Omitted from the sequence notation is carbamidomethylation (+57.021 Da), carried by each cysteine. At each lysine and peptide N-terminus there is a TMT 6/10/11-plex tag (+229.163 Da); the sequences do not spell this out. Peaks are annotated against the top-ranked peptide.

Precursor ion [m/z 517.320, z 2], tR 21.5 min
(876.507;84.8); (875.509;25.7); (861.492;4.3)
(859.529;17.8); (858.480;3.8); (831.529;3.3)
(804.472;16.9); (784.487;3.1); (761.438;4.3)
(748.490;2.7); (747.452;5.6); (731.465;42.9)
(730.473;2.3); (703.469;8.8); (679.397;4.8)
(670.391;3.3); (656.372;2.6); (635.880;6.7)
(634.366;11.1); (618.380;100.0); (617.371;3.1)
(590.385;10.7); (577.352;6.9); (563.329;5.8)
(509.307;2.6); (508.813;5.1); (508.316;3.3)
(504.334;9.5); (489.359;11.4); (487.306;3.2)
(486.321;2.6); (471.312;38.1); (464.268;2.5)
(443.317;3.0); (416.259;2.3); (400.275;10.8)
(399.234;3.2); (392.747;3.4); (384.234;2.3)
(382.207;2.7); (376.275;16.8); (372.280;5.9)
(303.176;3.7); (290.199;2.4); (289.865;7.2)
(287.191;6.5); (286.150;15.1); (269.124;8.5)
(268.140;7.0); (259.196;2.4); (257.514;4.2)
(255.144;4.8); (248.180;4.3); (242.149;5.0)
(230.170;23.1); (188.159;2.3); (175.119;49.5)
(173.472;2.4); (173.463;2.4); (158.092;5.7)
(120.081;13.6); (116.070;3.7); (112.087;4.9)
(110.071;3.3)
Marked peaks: 175.12 [y(1) +R]; 303.18 [y(2) +Q]; 416.26 [y(3) +I]; 563.33 [y(4) +F]; 634.37 [y(5) +A]; 747.45 [y(6) +L]; 287.19 [b(1) +G]; 400.28 [b(2) +L]; 471.31 [b(3) +A]; 618.38 [b(4) +F]; 731.47 [b(5) +I]; 859.53 [b(6) +Q]; 158.09 [y(1)-17]; 286.15 [y(2)-17]; 399.23 [y(3)-17]; 259.20 [a(1)]; 372.28 [a(2)]; 443.32 [a(3)]; 590.39 [a(4)]; 703.47 [a(5)]; 831.53 [a(6)]; 508.32 [p-18^2]; 242.15 [internal IQ]; 112.09 [R-17 immonium]; 120.08 [F immonium]; 230.17 [tag ion]
Suggested sequence: GLAFIQR
Certainty: 99%
Calculated mass: 1032.6283 Da | Backbone bonds with an ion: 6 of 6 | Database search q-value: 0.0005 | From protein: COP9 signalosome complex subunit 3 N-terminal helical repeats domain-containing protein (CTHT_0051750, G0SDH0) | Position in protein: 217-223 | Residues whose order the peaks leave open: none

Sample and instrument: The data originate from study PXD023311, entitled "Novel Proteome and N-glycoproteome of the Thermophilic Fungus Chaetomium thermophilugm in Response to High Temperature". The sample under study is from Thermochaetoides thermophila. Sample conditions: strain: CGMCC 3.17990; material: mycelium; medium: CCM medium; time: 3 days growth; temperature: 30, 50 and 55 °C mixed in one TMT set; fraction: 16. enzyme=trypsin. Spectra were acquired by HCD fragmentation; the instrument was Q Exactive Plus.